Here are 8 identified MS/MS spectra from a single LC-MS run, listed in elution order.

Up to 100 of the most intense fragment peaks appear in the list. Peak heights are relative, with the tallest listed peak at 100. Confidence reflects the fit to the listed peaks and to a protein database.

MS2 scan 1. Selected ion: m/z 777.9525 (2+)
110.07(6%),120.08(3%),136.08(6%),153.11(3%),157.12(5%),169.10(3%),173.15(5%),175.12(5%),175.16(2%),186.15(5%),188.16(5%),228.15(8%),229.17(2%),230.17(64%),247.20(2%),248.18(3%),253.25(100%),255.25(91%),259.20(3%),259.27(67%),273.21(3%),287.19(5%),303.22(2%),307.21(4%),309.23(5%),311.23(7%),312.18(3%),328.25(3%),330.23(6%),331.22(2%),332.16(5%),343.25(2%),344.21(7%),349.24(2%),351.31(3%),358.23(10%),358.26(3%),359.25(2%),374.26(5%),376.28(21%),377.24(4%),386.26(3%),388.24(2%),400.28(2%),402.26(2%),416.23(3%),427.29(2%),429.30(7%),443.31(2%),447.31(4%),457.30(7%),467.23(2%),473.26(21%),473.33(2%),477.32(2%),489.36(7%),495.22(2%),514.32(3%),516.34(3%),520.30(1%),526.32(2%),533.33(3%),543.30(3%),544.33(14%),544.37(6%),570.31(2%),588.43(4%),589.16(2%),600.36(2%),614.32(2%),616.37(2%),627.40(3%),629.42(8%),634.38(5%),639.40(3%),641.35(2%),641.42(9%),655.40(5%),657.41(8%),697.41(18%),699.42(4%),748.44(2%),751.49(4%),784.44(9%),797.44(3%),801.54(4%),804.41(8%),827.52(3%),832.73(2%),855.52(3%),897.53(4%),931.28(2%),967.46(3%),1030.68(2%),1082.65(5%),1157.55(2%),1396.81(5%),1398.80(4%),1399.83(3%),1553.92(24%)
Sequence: [TMT6plex]-QDPAYYVLK[TMT6plex]
Confidence in the match: probable, 90%
Lower-ranked matches: -
Molecular formula: C68[13C]8H117N13[15N]2O19
Explained peaks: imm Y = 136.08, whole tag = 230.17, a(1) = 330.23, b(1) = 358.23, y(1)-H2O = 358.26, y(1)-NH3 = 359.25, y(1) = 376.28, b(2) = 473.26, y(2) = 489.36, b(3) = 570.31, y(3) = 588.43, b(4) = 641.35, y(4) = 751.49, b(5) = 804.41, y(5)-NH3 = 897.53, y(7) = 1082.65

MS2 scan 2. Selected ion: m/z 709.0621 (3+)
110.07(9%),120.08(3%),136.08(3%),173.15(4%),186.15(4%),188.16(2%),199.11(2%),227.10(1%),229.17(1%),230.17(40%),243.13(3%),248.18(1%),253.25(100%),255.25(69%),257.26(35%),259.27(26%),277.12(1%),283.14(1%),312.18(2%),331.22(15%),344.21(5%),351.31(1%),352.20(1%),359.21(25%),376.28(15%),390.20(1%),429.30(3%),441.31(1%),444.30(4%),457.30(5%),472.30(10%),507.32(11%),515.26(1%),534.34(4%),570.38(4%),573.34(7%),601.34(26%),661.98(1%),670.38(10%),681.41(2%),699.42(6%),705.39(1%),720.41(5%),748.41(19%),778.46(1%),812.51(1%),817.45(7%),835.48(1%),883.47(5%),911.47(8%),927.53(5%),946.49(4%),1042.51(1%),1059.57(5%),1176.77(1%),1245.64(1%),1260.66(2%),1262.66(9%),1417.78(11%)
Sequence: [TMT6plex]-NILEIDHPEGPFGTK[TMT6plex]
Confidence in the match: probable, 90%
Lower-ranked matches: -
Molecular formula: C91[13C]8H155N21[15N]2O28
Explained peaks: imm H = 110.07, imm F = 120.08, whole tag = 230.17, b(1) = 344.21, y(1) = 376.28, a(2) = 429.30, b(2) = 457.30, y(3) = 534.34, b(3) = 570.38, y(4) = 681.41, b(4) = 699.42, y(5) = 778.46, b(5) = 812.51, y(6) = 835.48, b(6) = 927.53
Another precursor seems to contribute: [TMT6plex]-ELEFYMK[TMT6plex] (2+), giving b(2) = 472.30, y(2) = 507.32, b(3) = 601.34, y(3) = 670.38, b(4) = 748.41, y(4) = 817.45, b(5) = 911.47, y(5) = 946.49, b(6) = 1042.51, y(6) = 1059.57

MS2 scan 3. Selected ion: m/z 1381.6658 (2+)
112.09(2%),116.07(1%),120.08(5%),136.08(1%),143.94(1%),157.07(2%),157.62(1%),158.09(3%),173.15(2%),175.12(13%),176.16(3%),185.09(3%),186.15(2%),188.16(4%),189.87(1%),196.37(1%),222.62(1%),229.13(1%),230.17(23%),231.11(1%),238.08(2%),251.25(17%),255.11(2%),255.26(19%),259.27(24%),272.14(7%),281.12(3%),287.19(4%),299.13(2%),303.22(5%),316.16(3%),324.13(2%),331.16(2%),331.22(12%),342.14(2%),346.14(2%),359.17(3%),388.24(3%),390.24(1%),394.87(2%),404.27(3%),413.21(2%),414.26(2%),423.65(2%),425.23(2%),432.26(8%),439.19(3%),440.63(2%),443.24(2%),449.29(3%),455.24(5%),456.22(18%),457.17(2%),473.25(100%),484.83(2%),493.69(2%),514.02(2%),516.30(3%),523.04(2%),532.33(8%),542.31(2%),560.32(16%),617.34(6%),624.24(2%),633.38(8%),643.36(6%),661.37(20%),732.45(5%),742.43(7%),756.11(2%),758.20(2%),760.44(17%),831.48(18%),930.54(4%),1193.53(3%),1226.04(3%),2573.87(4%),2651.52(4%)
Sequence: [TMT6plex]-TTQTVAVEFDTFYNAAWDPSNR
Confidence in the match: probable, 90%
Lower-ranked matches: -
Molecular formula: C121[13C]4H181N30[15N]O40
Explained peaks: imm R-NH3 = 112.09, imm F = 120.08, imm Y = 136.08, y(1)-NH3 = 158.09, y(1) = 175.12, int PS = 185.09, whole tag = 230.17, y(2)-NH3 = 272.14, int PSN-H2O = 281.12, int PSN = 299.13, a(1) = 303.22, int TQT = 331.16, b(1) = 331.22, y(3)-NH3 = 359.17, a(2) = 404.27, b(2)-H2O = 414.26, b(2) = 432.26, y(4)-H2O = 455.24, y(4)-NH3 = 456.22, y(4) = 473.25, a(3) = 532.33, b(3)-H2O = 542.31, b(3) = 560.32, a(4) = 633.38, b(4)-H2O = 643.36, b(4) = 661.37, a(5) = 732.45, b(5)-H2O = 742.43, b(5) = 760.44, b(6) = 831.48, b(7) = 930.54, y(10) = 1193.53

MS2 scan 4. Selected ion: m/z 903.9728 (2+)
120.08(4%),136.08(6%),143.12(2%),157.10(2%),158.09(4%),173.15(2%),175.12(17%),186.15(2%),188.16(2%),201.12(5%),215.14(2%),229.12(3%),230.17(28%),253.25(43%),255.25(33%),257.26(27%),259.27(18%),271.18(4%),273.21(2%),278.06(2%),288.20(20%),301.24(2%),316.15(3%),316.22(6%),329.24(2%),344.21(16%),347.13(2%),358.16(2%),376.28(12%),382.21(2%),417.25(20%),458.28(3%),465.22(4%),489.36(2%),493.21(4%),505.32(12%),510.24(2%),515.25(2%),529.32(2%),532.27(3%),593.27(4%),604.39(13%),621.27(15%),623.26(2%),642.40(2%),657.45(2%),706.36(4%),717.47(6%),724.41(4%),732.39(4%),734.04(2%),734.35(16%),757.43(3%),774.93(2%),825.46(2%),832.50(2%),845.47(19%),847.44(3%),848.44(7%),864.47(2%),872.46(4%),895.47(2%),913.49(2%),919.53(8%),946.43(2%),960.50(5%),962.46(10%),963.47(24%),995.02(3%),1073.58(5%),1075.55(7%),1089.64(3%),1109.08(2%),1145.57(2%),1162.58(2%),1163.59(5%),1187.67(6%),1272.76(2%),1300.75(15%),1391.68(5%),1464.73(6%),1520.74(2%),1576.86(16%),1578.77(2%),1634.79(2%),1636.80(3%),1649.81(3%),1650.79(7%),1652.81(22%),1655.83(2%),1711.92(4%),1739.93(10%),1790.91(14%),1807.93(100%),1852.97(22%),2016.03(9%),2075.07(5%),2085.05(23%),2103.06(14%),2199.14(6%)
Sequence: [+229.1629]-NC[+45.9877]QLLDLSLDELR
Confidence in the match: probable, 90%
Lower-ranked matches: -
Explained peaks: y(1)-NH3 = 158.09, y(1) = 175.12, whole tag = 230.17, y(2)-NH3 = 271.18, y(2) = 288.20, int DLS = 316.15, a(1) = 316.22, b(1) = 344.21, int LDE = 358.16, y(3) = 417.25, a(2) = 465.22, b(2) = 493.21, y(4)-NH3 = 515.25, y(4) = 532.27, a(3) = 593.27, b(3) = 621.27, a(4) = 706.36, y(6) = 732.39, b(4) = 734.35, y(7) = 845.47, b(5) = 847.44, y(8) = 960.50, b(6) = 962.46, y(9) = 1073.58, b(7) = 1075.55, b(8) = 1162.58

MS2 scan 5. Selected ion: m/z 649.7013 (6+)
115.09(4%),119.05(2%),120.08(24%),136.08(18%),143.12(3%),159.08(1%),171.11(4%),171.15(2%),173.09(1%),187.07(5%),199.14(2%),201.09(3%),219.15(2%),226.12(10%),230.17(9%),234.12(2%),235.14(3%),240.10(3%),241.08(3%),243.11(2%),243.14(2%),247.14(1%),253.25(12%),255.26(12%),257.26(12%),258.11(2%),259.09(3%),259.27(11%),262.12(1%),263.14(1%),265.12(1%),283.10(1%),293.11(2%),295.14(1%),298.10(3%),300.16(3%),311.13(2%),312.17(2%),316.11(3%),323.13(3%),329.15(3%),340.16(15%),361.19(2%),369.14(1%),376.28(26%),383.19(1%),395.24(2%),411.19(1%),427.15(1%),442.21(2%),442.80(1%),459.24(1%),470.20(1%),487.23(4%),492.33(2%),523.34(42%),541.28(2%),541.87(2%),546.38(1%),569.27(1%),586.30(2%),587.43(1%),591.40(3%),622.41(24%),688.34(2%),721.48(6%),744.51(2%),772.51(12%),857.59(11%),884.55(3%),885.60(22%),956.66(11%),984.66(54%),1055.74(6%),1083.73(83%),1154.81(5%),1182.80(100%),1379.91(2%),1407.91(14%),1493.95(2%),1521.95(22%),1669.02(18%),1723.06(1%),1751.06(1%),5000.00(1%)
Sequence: [TMT6plex]-K[TMT6plex]GQLVVVPQNFVVAEQAGEEEGLEYVVFK[TMT6plex]
Confidence in the match: secure, 99%
Lower-ranked matches: -
Molecular formula: C171[13C]12H289N38[15N]3O51
Explained peaks: imm F = 120.08, imm Y = 136.08, int VA-CO = 143.12, int VA = 171.11, int VV-CO = 171.15, int AE-CO = 173.09, int GE = 187.07, int VV = 199.14, int AE = 201.09, int FV-CO = 219.15, int PQ = 226.12, whole tag = 230.17, int NF-CO = 234.12, int YV-CO = 235.14, int EQ-H2O = 240.10, int EE-H2O = 241.08, int QN = 243.11, int LE = 243.14, int FV = 247.14, int EQ = 258.11, int EE = 259.09, int NF = 262.12, int YV = 263.14, int EY-CO = 265.12, int EY = 293.11, int GEE-H2O = 298.10, int VAE = 300.16, int AEQ-H2O = 311.13, int GEE = 316.11, int AEQ = 329.15, int PQN = 340.16, int NFV = 361.19, y(1) = 376.28, int PQNF = 487.23, y(2) = 523.34, int PQNFV = 586.30, b(1) = 587.43, y(3) = 622.41, y(4) = 721.48, a(3) = 744.51, b(3) = 772.51, a(4) = 857.59, y(5) = 884.55, b(4) = 885.60, b(5) = 984.66, a(6) = 1055.74, b(6) = 1083.73, b(7) = 1182.80, a(9) = 1379.91, b(9) = 1407.91, a(10) = 1493.95, b(10) = 1521.95, b(11) = 1669.02, b(12)-NH3 = 1751.06

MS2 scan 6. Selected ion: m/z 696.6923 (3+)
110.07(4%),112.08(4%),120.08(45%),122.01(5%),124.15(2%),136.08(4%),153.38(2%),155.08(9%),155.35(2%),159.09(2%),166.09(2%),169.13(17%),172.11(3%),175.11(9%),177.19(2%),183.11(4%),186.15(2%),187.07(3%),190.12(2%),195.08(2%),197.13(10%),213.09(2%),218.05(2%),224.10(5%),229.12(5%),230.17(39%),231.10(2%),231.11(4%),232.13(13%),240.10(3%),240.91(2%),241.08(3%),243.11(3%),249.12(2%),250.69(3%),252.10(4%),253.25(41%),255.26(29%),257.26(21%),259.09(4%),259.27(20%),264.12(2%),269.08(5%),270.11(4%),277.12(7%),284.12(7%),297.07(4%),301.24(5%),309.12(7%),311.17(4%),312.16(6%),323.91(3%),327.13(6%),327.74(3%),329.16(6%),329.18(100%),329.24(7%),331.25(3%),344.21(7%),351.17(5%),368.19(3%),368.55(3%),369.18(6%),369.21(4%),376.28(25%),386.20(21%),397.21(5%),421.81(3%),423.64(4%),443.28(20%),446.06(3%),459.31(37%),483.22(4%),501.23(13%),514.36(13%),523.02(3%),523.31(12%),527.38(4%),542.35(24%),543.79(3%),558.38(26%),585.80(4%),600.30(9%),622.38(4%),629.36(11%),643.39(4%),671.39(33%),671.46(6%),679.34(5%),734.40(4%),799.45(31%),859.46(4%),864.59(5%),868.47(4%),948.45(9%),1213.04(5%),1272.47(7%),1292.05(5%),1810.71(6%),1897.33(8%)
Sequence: [+229.1629]-VNVEQC[+45.9877]FEELVM[+15.9949]K[+229.1629]
Confidence in the match: probable, 90%
Lower-ranked matches: -
Explained peaks: imm F = 120.08, whole tag = 230.17, a(1) = 301.24, b(1) = 329.24, y(1) = 376.28, b(2) = 443.28, y(2)-CH4SO = 459.31, a(3) = 514.36, y(2) = 523.31, b(3) = 542.35, y(3)-CH4SO = 558.38, y(3) = 622.38, a(4) = 643.39, b(4) = 671.39, y(4)-CH4SO = 671.46, b(5) = 799.45, b(6) = 948.45

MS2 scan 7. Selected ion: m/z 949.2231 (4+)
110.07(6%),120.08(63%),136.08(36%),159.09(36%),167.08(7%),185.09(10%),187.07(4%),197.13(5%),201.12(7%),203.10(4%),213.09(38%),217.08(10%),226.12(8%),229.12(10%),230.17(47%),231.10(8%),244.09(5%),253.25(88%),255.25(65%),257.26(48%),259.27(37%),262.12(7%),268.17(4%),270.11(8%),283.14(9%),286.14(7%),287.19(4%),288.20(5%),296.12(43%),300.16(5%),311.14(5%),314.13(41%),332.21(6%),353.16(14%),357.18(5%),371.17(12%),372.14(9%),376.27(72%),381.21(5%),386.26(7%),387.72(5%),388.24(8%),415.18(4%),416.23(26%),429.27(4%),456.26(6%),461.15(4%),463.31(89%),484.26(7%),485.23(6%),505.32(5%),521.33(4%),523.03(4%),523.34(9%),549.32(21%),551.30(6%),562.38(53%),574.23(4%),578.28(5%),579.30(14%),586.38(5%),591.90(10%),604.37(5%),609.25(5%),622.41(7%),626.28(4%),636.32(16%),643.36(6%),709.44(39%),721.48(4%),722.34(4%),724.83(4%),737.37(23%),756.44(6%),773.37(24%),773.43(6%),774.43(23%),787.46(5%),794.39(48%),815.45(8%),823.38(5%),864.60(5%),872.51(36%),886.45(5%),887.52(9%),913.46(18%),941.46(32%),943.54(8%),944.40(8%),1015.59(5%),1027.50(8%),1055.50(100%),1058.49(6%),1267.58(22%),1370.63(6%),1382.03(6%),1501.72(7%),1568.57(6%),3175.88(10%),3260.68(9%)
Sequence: [TMT6plex]-GEYGTGFNPDTPDTLPSWLTEDDLAYFVSK[TMT6plex]
Confidence in the match: secure, 99%
Lower-ranked matches: -
Molecular formula: C168[13C]8H255N35[15N]2O56
Explained peaks: imm F = 120.08, imm Y = 136.08, imm W = 159.09, int PS-H2O = 167.08, int PS = 185.09, int DL-CO = 201.12, int TE-CO = 203.10, int PD = 213.09, int DT = 217.08, int DL = 229.12, whole tag = 230.17, int TE = 231.10, int FN = 262.12, int YF-CO = 283.14, b(1) = 287.19, int PDT-H2O = 296.12, int DLA = 300.16, int YF = 311.14, int PDT = 314.13, int PSW-H2O = 353.16, int PSW = 371.17, y(1) = 376.27, a(2) = 388.24, int TPDT = 415.18, b(2) = 416.23, int TEDD = 461.15, y(2) = 463.31, int LPSW = 484.26, a(3) = 551.30, y(3) = 562.38, b(3) = 579.30, b(4) = 636.32, y(4) = 709.44, b(5) = 737.37, b(6) = 794.39, y(5) = 872.51, a(7) = 913.46, b(7) = 941.46, y(6) = 943.54, a(8) = 1027.50, b(8) = 1055.50, b(10) = 1267.58

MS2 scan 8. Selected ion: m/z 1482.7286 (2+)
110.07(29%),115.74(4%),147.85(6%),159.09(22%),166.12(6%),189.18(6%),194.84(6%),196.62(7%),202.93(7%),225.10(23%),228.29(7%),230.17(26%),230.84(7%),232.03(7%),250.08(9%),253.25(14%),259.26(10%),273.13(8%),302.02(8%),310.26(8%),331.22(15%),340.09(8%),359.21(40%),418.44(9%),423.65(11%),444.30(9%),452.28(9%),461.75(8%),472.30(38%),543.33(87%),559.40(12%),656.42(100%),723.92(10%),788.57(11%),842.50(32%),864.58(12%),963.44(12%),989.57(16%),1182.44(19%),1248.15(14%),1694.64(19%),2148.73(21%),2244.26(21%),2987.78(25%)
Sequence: [TMT6plex]-EIALWFPEGAANWESSLHSWIYE
Confidence in the match: probable, 90%
Lower-ranked matches: -
Molecular formula: C138[13C]4H195N30[15N]O39
Explained peaks: imm H = 110.07, imm W = 159.09, int HS = 225.10, whole tag = 230.17, a(1) = 331.22, b(1) = 359.21, a(2) = 444.30, b(2) = 472.30, b(3) = 543.33, b(4) = 656.42, b(5) = 842.50, b(6) = 989.57

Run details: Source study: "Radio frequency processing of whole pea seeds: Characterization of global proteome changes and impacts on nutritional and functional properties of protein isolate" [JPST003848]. The biological source of the sample is Lathyrus oleraceus subsp. oleraceus. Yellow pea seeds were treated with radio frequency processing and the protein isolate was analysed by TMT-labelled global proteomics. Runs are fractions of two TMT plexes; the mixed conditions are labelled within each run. Sample conditions: material: seed protein isolate. Digest: trypsin. The data come from Q Exactive.